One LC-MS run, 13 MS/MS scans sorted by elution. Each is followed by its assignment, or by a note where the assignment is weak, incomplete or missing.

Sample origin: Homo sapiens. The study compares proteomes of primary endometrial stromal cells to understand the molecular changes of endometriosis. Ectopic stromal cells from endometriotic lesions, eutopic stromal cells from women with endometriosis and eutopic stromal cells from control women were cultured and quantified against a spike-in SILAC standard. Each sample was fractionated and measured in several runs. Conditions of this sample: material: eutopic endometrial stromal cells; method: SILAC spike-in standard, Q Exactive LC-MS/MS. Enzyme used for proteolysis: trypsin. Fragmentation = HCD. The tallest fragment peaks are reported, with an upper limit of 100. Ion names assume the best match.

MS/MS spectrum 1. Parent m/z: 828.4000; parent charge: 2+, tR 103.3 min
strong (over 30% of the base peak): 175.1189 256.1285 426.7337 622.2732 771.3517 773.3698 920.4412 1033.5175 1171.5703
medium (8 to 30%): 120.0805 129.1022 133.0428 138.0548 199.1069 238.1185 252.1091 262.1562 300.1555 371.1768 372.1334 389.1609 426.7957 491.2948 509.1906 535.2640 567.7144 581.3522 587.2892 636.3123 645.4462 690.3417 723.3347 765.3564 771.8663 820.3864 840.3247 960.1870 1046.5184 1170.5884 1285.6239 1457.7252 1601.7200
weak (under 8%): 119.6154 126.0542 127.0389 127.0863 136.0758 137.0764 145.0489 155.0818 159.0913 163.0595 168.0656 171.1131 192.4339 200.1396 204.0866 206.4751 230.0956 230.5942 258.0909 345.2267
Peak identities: 175.1189 y1 +R, 535.2640 y4 +SC(cam)L, 636.3123 y5 +T, 773.3698 y6 +H, 920.4412 y7 +F, 1033.5175 y8 +I, 1170.5884 y9 +H, 771.3517 y12^2 +PC(cam)N, 371.1768 b3 +LPC(cam), 622.2732 b5 +NH, 230.0956 internal PC(cam)-CO, 252.1091 internal NH, 258.0909 internal PC(cam), 372.1334 internal PC(cam)N, 509.1906 internal PC(cam)NH, 120.0805 imm F, 133.0428 imm C(cam)
Suggested sequence: LPC(cam)NHIFHTSC(cam)LR selected as M+1 (high)
Elemental formula: C71H111N23O19S2; Matched intensity: 49%; Protein match: E3 ubiquitin-protein ligase synoviolin (SYVN1, Q86TM6); Observed mass: 1654.785 Da (M+1 peak)

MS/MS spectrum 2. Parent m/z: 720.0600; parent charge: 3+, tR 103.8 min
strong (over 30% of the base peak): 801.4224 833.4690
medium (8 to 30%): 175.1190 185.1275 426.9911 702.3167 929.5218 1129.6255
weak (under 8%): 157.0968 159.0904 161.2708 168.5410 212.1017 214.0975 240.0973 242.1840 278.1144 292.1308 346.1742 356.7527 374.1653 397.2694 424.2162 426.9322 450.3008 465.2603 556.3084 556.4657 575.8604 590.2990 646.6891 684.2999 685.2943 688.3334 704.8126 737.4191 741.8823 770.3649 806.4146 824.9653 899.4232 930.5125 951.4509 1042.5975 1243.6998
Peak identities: 175.1190 y1 +R, 801.4224 y7, 929.5218 y8 +K, 465.2603 y8^2, 1042.5975 y9 +L, 1129.6255 y10 +S, 833.4690 y15^2, 590.2990 b5, 556.3084 y10-H2O^2, 824.9653 y15-NH3^2, 899.4232 b8-NH3, 212.1017 internal PN, 278.1144 internal YN, 424.2162 internal PPTQ
Suggested sequence: KYNSPPTQLSLKPNSQSLR (high)
Elemental formula: C94H156N28O30; Matched intensity: 57%; Protein match: DENN domain-containing protein 2B (DENND2B, P78524); Observed mass: 2157.158 Da

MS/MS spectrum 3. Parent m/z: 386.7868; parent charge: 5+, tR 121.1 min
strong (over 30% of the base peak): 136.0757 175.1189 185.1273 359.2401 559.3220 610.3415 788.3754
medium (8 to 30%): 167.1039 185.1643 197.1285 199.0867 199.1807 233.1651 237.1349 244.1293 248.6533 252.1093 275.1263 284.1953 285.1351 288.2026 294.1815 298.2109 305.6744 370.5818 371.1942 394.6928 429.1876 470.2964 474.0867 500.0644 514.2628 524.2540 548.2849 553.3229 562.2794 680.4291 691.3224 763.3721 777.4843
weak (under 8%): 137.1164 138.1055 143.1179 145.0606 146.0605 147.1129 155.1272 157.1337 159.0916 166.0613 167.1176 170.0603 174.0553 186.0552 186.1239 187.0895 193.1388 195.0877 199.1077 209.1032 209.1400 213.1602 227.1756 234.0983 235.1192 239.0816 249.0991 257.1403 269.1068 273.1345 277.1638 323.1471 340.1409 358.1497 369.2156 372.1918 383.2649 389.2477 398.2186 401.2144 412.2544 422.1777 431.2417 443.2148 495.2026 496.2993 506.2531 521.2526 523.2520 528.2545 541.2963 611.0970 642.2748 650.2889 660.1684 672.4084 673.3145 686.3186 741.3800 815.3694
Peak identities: 175.1189 y1 +R, 288.2026 y2 +I, 359.2401 y3 +A, 496.2993 y4 +H, 248.6533 y4^2, 553.3229 y5 +G, 277.1638 y5^2, 610.3415 y6 +G, 305.6744 y6^2, 741.3800 y7 +M, 371.1942 y7^2, 145.0606 b2 +SG, 244.1293 b3 +V, 252.1093 internal GGH, 323.1471 internal GGHA, 429.1876 internal YQH, 528.2545 internal VYQH, 136.0757 imm Y
Suggested sequence: SGVYQHVTGEMMGGHAIR (very high)
Elemental formula: C81H128N26O25S2; Matched intensity: 30%; Protein match: Cathepsin B (CTSB, P07858); Observed mass: 1928.898 Da

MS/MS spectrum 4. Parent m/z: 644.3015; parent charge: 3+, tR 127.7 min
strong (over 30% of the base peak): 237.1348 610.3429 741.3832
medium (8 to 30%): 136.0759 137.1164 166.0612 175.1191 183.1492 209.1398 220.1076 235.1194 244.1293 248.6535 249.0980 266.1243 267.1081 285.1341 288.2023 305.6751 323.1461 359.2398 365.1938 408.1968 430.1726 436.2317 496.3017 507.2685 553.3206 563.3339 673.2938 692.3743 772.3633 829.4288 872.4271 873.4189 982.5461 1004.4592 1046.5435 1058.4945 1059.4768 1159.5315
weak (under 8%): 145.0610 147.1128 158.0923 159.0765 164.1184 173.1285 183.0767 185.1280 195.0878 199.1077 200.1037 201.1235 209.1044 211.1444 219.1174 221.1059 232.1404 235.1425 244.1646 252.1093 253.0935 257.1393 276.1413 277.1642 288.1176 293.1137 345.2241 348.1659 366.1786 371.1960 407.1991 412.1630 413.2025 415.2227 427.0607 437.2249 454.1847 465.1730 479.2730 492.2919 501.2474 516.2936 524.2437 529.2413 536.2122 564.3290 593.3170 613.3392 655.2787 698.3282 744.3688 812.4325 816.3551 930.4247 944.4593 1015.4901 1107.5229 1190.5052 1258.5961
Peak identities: 175.1191 y1 +R, 288.2023 y2 +I, 359.2398 y3 +A, 496.3017 y4 +H, 248.6535 y4^2, 553.3206 y5 +G, 277.1642 y5^2, 610.3429 y6 +G, 305.6751 y6^2, 741.3832 y7 +M, 371.1960 y7^2, 872.4271 y8 +M, 1058.4945 y10 +GE, 1159.5315 y11 +T, 1258.5961 y12 +V, 698.3282 y13^2 +H, 145.0610 b2 +SG, 244.1293 b3 +V, 407.1991 b4 +Y, 673.2938 b6 +Q(deam)H, 772.3633 b7 +V, 873.4189 b8 +T, 930.4247 b9 +G, 1059.4768 b10 +E, 1190.5052 b11 +M, 158.0923 y1-NH3, 479.2730 y4-NH3, 593.3170 y6-NH3, 655.2787 b6-H2O, 744.3688 a7, 159.0765 internal TG, 173.1285 internal VT-CO, 185.1280 internal AI, 195.0878 internal GH, 201.1235 internal VT, 209.1044 internal HA, 209.1398 internal HV-CO, 237.1348 internal HV, 252.1093 internal GGH, 266.1243 internal GHA, 267.1081 internal Q(deam)H, 288.1176 internal TGE, 293.1137 internal YQ(deam), 323.1461 internal GGHA, 366.1786 internal Q(deam)HV, 430.1726 internal YQ(deam)H, 529.2413 internal VYQ(deam)H, 136.0759 imm Y
Suggested sequence: SGVYQ(deam)HVTGEMMGGHAIR (very high)
Elemental formula: C81H127N25O26S2; Matched intensity: 63%; Protein match: Cathepsin B (CTSB, P07858); Observed mass: 1929.883 Da

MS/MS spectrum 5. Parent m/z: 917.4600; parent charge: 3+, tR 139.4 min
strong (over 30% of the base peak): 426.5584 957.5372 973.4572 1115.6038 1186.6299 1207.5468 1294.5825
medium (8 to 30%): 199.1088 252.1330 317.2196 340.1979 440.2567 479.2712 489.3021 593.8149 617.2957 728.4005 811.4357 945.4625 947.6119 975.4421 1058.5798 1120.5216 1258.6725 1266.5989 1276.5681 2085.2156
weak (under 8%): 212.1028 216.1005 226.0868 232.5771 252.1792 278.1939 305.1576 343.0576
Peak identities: 317.2196 y3 +GLK, 489.3021 y5 +TA, 957.5372 y9, 479.2712 y9^2, 1058.5798 y10 +T, 1115.6038 y11 +G, 1186.6299 y12 +A, 593.8149 y12^2, 728.4005 y15^2 +PTA, 340.1979 internal PNK
Suggested sequence: (ac)-SMWEKGNVFSSPTAAGTPNKETAGLK (high)
Elemental formula: C120H188N32O40S; Matched intensity: 39%; Protein match: Caldesmon (CALD1, Q05682); Observed mass: 2749.358 Da

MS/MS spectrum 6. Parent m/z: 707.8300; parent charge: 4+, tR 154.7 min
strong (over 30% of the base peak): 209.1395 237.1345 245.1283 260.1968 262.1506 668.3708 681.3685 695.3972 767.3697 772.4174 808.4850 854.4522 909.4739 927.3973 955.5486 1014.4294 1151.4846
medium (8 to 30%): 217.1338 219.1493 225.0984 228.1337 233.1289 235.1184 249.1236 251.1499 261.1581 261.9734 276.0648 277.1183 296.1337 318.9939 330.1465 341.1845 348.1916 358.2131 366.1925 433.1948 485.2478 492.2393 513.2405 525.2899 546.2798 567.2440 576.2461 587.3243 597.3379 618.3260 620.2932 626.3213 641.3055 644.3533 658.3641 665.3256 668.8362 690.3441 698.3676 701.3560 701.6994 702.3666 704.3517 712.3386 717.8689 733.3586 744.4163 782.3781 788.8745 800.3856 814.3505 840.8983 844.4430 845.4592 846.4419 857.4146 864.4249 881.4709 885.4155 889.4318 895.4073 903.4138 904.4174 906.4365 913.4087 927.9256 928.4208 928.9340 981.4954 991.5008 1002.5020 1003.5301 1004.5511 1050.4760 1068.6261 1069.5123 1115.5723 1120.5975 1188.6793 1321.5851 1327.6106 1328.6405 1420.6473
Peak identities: 262.1506 y2 +SR, 492.2393 y4 +TE, 620.2932 y5 +Q, 767.3697 y6 +F, 927.3973 y7 +C(cam), 1014.4294 y8 +S, 1151.4846 y9 +H, 576.2461 y9^2, 1321.5851 y11 +GL, 1420.6473 y12 +V, 840.8983 y14^2 +FL, 889.4318 y15^2 +P, 864.4249 y22^3, 237.1345 b2 +HV, 513.2405 b4 +FE, 641.3055 b5 +Q, 712.3386 b6 +A, 913.4087 b8 +SN, 1050.4760 b9 +H, 704.3517 b12^2 +PFL, 782.3781 b14^2 +VG, 245.1283 y2-NH3, 567.2440 y9-H2O^2, 366.1925 b3-H2O, 895.4073 b8-H2O, 209.1395 a2, 485.2478 a4, 885.4155 a8, 358.2131 internal PFL
Suggested sequence: HVFEQASNHPFLVGLHSC(cam)FQTESR selected as M+1 (high)
Elemental formula: C125H183N37O37S; Matched intensity: 37%; Protein match: Protein kinase C iota type (PRKCI, P41743); Observed mass: 2827.291 Da (M+1 peak)

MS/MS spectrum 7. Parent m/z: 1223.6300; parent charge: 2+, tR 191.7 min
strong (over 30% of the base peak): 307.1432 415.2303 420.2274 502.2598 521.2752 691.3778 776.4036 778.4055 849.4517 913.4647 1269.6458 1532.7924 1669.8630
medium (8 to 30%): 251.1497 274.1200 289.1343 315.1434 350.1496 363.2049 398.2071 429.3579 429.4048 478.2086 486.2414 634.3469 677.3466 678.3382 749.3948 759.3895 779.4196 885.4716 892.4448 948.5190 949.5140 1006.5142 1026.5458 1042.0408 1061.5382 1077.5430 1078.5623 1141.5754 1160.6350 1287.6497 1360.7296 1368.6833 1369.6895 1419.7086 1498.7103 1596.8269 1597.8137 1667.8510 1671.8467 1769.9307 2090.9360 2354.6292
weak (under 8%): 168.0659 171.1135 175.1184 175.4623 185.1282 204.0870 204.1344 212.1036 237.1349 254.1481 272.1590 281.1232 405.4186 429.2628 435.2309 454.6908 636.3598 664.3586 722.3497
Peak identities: 307.1432 y2 +C(cam)K, 420.2274 y3 +L, 521.2752 y4 +T, 634.3469 y5 +L, 691.3778 y6 +G, 778.4055 y7 +S, 849.4517 y8 +A, 948.5190 y9 +V, 1077.5430 y10 +E, 1419.7086 y13 +DQV, 1532.7924 y14 +L, 1669.8630 y15 +H, 1042.0408 y18^2 +WQV, 363.2049 b3 +KAY, 677.3466 b5 +WQ, 776.4036 b6 +V, 913.4647 b7 +H, 1026.5458 b8 +L, 1141.5754 b9 +D, 1269.6458 b10 +Q, 1368.6833 b11 +V, 1596.8269 b13 +EV, 1667.8510 b14 +A, 289.1343 y2-H2O, 1287.6497 y12-NH3, 759.3895 b6-NH3, 1061.5382 b19-NH3^2, 885.4716 a7, 171.1135 internal VA, 237.1349 internal VH, 251.1497 internal HL, 254.1481 internal GLT-H2O, 272.1590 internal GLT, 274.1200 internal LC(cam), 315.1434 internal WQ, 350.1496 internal YW, 478.2086 internal YWQ, 949.5140 y9 isotope, 1369.6895 b11 isotope
Suggested sequence: KAYWQVHLDQVEVASGLTLC(cam)K selected as M+1 (high)
Elemental formula: C110H173N29O32S; Matched intensity: 67%; Protein match: Cathepsin D (CTSD, P07339); Observed mass: 2445.245 Da (M+1 peak)

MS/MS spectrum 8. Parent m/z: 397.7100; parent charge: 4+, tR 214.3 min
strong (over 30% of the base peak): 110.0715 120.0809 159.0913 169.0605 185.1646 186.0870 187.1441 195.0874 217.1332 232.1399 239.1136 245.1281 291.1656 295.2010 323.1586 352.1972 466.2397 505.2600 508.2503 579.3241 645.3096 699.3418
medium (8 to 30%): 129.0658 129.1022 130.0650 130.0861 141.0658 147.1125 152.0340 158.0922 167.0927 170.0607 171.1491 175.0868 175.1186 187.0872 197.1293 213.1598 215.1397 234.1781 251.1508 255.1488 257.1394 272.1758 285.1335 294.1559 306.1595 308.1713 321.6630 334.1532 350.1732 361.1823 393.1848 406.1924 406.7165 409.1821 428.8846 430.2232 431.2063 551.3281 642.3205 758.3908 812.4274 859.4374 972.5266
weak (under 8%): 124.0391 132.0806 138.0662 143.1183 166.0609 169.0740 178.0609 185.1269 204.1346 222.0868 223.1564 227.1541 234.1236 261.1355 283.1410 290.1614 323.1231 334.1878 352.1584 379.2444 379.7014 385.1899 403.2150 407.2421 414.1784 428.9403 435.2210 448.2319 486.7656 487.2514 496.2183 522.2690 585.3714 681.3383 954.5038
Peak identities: 175.1186 y1 +R, 232.1399 y2 +G, 361.1823 y3 +E, 508.2503 y4 +F, 645.3096 y5 +H, 323.1586 y5^2, 758.3908 y6 +L, 379.7014 y6^2, 859.4374 y7 +T, 430.2232 y7^2, 972.5266 y8 +L, 486.7656 y8^2, 186.0870 b2 +GQ, 283.1410 b3 +P, 169.0605 b2-NH3, 158.0922 a2, 334.1878 internal TLH-H2O, 352.1972 internal TLH, 414.1784 internal HFE, 431.2063 internal PFW, 110.0715 imm H, 120.0809 imm F, 159.0913 imm W
Suggested sequence: GQPFWLTLHFEGR (very high)
Elemental formula: C76H106N20O18; Matched intensity: 39%; Protein match: Protein-glutamine gamma-glutamyltransferase 2 (TGM2, P21980); Observed mass: 1586.811 Da

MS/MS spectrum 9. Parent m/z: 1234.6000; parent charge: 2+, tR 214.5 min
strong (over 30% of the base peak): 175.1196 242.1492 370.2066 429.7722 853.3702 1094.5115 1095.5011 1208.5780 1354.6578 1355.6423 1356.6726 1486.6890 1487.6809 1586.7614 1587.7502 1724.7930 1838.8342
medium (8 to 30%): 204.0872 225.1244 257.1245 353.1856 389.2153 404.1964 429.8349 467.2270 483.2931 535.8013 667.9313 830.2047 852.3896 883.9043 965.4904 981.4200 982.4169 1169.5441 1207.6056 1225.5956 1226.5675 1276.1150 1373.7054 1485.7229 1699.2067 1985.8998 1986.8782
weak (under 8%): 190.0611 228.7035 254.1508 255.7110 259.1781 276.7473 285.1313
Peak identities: 175.1196 y1 +R, 467.2270 y3 +YQ(deam), 853.3702 y6 +QEE, 982.4169 y7 +E, 1095.5011 y8 +L, 1208.5780 y9 +I, 1355.6423 y10 +F, 1486.6890 y11 +M, 1587.7502 y12 +T, 1724.7930 y13 +H, 1838.8342 y14 +N, 1985.8998 y15 +F, 242.1492 b2 +LQ, 370.2066 b3 +Q, 483.2931 b4 +L, 1373.7054 b11, 1169.5441 y18-NH3^2, 225.1244 b2-NH3, 353.1856 b3-NH3, 965.4904 b8-NH3, 1356.6726 b11-NH3, 1225.5956 precursor-H2O^2, 257.1245 internal QQ, 1487.6809 y11 isotope
Suggested sequence: LQQLFNHTMFILEQEEYQ(deam)R (high); LQQLFNHTMFILEQ(deam)EEYQR (very low)
The site of the modification is ambiguous.
Elemental formula: C111H166N28O34S; Matched intensity: 67%; Observed mass: 2467.185 Da

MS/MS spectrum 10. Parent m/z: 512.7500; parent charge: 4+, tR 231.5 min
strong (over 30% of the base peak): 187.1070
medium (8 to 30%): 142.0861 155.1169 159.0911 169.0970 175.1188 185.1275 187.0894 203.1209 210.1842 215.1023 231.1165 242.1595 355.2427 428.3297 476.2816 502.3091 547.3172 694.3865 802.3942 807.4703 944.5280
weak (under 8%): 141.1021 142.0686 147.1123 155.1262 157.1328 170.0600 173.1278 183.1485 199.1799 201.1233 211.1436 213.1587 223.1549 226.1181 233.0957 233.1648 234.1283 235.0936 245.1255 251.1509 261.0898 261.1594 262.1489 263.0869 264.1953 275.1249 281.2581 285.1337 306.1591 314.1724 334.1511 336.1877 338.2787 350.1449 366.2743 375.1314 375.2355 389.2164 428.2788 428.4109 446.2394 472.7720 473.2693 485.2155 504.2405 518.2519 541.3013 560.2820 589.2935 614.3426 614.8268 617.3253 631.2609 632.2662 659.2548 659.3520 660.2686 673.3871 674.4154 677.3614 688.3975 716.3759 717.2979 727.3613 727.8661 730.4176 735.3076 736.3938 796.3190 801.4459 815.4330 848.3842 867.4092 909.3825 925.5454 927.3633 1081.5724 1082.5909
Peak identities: 175.1188 y1 +R, 262.1489 y2 +S, 375.2355 y3 +L, 476.2816 y4 +T, 547.3172 y5 +A, 694.3865 y6 +F, 807.4703 y7 +I, 944.5280 y8 +H, 472.7720 y8^2, 1081.5724 y9 +H, 541.3013 y9^2, 614.8268 y10^2 +F, 802.3942 y13^2 +MEN(deam), 215.1023 b2 +DV, 314.1724 b3 +V, 245.1255 y2-NH3, 677.3614 y6-NH3, 727.8661 y12-H2O^2, 187.1070 a2, 173.1278 internal LS-CO, 201.1233 internal LS, 203.1209 internal VM-CO, 223.1549 internal HI-CO, 231.1165 internal VM, 233.0957 internal ME-CO, 233.1648 internal IF-CO, 235.0936 internal MM-CO, 251.1509 internal HI, 261.0898 internal ME, 261.1594 internal IF, 263.0869 internal MM, 275.1249 internal HH, 285.1337 internal FH
Suggested sequence: DVVMMEN(deam)FHHIFATLSR (moderate); DVVMMENFHHIFATLSR selected as M+1 (very low)
A deamidated peptide is hard to tell from a heavier isotope of the unmodified one.
Protein match: Exocyst complex component 1 (EXOC1, Q9NV70); Observed mass: 2046.971 Da

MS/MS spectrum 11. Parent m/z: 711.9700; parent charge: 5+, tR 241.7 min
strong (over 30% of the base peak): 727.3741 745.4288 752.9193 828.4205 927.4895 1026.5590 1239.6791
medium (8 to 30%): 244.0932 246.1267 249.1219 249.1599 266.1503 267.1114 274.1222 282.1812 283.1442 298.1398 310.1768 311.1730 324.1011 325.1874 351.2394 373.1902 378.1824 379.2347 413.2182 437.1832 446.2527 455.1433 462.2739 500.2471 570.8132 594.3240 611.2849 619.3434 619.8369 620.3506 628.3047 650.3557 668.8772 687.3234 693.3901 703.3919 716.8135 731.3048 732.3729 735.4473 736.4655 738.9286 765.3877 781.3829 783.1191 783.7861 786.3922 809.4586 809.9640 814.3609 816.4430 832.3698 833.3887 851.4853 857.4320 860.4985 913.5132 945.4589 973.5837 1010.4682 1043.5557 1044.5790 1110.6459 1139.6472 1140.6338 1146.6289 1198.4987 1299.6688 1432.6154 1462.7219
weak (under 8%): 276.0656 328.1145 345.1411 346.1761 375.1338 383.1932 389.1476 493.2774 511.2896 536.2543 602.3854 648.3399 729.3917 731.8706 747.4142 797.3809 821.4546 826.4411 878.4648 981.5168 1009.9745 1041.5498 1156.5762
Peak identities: 413.2182 y3 +HEK, 500.2471 y4 +S, 628.3047 y5 +Q, 727.3741 y6 +V, 828.4205 y7 +T, 927.4895 y8 +V, 1026.5590 y9 +V, 1139.6472 y10 +L, 1299.6688 y11 +C(cam), 1462.7219 y12 +Y, 731.8706 y12^2, 797.3809 y13^2 +M, 311.1730 b3 +VPN, 511.2896 b5 +IS, 747.4142 b7 +VH, 860.4985 b8 +L, 973.5837 b9 +L, 1110.6459 b10 +H, 1239.6791 b11 +E, 620.3506 b11^2, 668.8772 b12^2 +P, 446.2527 b12^3, 752.9193 b14^2 +PA, 809.4586 b15^2 +L, 981.5168 b18^2 +TNE, 611.2849 y5-NH3, 493.2774 b5-H2O, 729.3917 b7-H2O, 851.4853 b16-NH3^2, 244.0932 internal NE, 246.1267 internal C(cam)L-CO, 266.1503 internal PPA, 267.1114 internal HE, 274.1222 internal C(cam)L, 282.1812 internal PAL, 324.1011 internal YC(cam), 325.1874 internal PNI, 345.1411 internal TNE, 373.1902 internal C(cam)LV, 375.1338 internal NEM, 379.2347 internal PPAL, 437.1832 internal YC(cam)L, 455.1433 internal MYC(cam), 536.2543 internal YC(cam)LV, 594.3240 internal PPALTN, 732.3729 y12^2 isotope, 809.9640 b15^2 isotope
Suggested sequence: VPNISVHLLHEPPALTNEMYC(cam)LVVTVQSHEK selected as M+1 (high)
Elemental formula: C158H252N42O47S2; Matched intensity: 60%; Protein match: Trafficking protein particle complex subunit 11 (TRAPPC11, Q7Z392); Observed mass: 3554.814 Da (M+1 peak)

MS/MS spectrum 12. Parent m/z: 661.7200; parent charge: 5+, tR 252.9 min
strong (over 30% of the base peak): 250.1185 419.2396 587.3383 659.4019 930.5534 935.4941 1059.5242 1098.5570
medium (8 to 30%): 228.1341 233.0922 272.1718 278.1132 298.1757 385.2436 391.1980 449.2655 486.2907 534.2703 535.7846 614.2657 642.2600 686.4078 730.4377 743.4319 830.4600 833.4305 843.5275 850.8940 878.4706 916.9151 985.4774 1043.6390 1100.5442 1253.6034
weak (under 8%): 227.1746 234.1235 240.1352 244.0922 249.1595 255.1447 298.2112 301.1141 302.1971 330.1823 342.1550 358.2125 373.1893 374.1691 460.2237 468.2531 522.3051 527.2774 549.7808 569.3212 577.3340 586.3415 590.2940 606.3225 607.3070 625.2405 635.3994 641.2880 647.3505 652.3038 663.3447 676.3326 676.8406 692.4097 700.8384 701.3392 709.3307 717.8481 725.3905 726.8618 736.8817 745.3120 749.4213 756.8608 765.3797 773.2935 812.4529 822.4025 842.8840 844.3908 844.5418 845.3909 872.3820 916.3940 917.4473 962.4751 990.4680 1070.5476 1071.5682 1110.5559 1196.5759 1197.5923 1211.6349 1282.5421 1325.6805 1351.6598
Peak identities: 272.1718 y2 +PR, 419.2396 y3 +F, 534.2703 y4 +D, 647.3505 y5 +L, 833.4305 y6 +W, 962.4751 y7 +E, 1059.5242 y8 +P, 1196.5759 y9 +H, 1253.6034 y10 +G, 700.8384 y11^2 +F, 850.8940 y14^2 +GNE, 227.1746 b2 +LI, 522.3051 b5 +THG, 692.4097 b7 +LG, 749.4213 b8 +G, 878.4706 b9 +E, 935.4941 b10 +G, 468.2531 b10^2, 1098.5570 b11 +Y, 549.7808 b11^2, 1211.6349 b12 +L, 606.3225 b12^2, 1325.6805 b13 +N, 663.3447 b13^2, 736.8817 b14^2 +F, 255.1447 y2-NH3, 822.4025 b16-NH3^2, 228.1341 internal GLG, 244.0922 internal GGE, 301.1141 internal GNE, 342.1550 internal FGH, 391.1980 internal YLN, 641.2880 internal PEWLD, 701.3392 y11^2 isotope
Suggested sequence: LITHGLGGEGYLNFMGNEFGHPEWLDFPR selected as M+1 (high)
Elemental formula: C153H215N39O42S; Matched intensity: 38%; Protein match: 1,4-alpha-glucan-branching enzyme (GBE1, Q04446); Observed mass: 3303.564 Da (M+1 peak)

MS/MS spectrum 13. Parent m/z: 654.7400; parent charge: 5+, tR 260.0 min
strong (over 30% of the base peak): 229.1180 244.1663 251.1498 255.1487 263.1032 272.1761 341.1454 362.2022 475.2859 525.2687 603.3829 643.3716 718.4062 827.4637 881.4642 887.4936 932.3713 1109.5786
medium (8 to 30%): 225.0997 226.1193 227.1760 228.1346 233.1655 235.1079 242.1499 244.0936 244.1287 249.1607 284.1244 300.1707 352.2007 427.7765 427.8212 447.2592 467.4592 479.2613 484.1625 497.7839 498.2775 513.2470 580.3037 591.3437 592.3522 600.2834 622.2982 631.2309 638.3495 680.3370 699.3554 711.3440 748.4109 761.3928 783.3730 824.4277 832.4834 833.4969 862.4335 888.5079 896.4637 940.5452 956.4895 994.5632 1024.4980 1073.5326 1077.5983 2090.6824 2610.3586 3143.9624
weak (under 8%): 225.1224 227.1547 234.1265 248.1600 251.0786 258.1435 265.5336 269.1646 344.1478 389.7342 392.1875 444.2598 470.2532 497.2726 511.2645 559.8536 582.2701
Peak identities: 248.1600 y2 +TK, 362.2022 y3 +N, 475.2859 y4 +I, 603.3829 y5 +K, 718.4062 y6 +D, 881.4642 y7 +Y, 994.5632 y8 +L, 497.7839 y8^2, 1109.5786 y9 +D, 229.1180 b2 +DL, 344.1478 b3 +D, 513.2470 internal DFLH
Suggested sequence: DLDFLHSVFQDQHLHTLLDLYDKINTK selected as M+1 (moderate); DLDFLHSVFQ(deam)DQHLHTLLDLYDKINTK (very low)
Protein match: Peripheral plasma membrane protein CASK (CASK, O14936); Observed mass: 3268.664 Da (M+1 peak)